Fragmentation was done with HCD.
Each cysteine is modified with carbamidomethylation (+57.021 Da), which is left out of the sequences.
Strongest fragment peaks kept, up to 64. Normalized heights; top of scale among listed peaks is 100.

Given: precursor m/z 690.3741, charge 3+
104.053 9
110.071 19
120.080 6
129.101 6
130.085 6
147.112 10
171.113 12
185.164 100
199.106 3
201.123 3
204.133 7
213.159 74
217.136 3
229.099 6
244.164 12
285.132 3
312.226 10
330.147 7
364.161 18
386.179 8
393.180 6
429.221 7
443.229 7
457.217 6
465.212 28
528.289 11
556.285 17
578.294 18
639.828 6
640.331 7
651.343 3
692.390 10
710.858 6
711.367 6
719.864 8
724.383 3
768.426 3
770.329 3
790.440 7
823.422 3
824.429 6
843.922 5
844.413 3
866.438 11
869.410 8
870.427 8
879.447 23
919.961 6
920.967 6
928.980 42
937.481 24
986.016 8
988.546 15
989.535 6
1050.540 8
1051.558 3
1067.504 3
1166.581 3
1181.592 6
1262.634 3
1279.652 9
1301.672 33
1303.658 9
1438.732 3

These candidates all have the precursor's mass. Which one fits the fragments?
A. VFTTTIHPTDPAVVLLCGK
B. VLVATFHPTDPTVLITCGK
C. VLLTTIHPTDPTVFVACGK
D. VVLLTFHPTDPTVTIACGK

B, namely VLVATFHPTDPTVLITCGK.

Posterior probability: 99%
Fragment annotation: 147.112 = y1, 204.133 = y2, 364.161 = y3, 465.212 = y4, 578.294 = y5, 790.440 = y7, 988.546 = y9, 1301.672 = y12, 651.343 = y12(2+), 1438.732 = y13, 719.864 = y13(2+), 843.922 = y15(2+), 879.447 = y16(2+), 928.980 = y17(2+), 213.159 = b2, 312.226 = b3, 768.426 = b7, 1279.652 = b12, 640.331 = b12(2+), 129.101 = y1-18, 130.085 = y1-17, 710.858 = y13-18(2+), 711.367 = y13-17(2+), 870.427 = y16-18(2+), 919.961 = y17-18(2+), 185.164 = a2, 171.113 = int. VA, 199.106 = int. PT, 201.123 = int. TV, 285.132 = int. FH, 386.179 = int. TFH, 457.217 = int. ATFH, 110.071 = immonium H, 120.080 = immonium F